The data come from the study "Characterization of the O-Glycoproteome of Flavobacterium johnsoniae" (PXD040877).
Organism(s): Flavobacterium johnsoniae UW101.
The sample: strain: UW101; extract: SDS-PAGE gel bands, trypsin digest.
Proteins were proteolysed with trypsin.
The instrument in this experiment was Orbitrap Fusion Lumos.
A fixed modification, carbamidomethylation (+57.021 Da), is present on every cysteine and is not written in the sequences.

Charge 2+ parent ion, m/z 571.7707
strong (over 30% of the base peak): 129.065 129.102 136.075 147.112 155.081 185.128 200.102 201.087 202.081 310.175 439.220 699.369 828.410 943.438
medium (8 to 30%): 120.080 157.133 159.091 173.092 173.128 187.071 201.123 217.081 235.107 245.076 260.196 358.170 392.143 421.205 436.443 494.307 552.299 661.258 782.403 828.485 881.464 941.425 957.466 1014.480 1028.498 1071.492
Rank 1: AGAN(deam)EFLEYK (99%)
Calculated mass: 1141.5292 Da; Precursor mass error: -2.0 ppm; Matched intensity: 61%; Bond coverage: 9 of 9; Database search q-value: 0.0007; Species: Flavobacterium johnsoniae; Observed mass: 1141.527 Da
Peak identities: imm(F) = 120.080; b2 = 129.065; y1-H2O = 129.102; imm(Y) = 136.075; y1 = 147.112; internal AN(deam) = 187.071; b3 = 200.102; internal N(deam)E-CO = 217.081; internal N(deam)E = 245.076; y2 = 310.175; internal N(deam)EF = 392.143; y3-H2O = 421.205; y3 = 439.220; y4 = 552.299; y5 = 699.369; y6 = 828.410; y7 = 943.438; y8 = 1014.480; y9 = 1071.492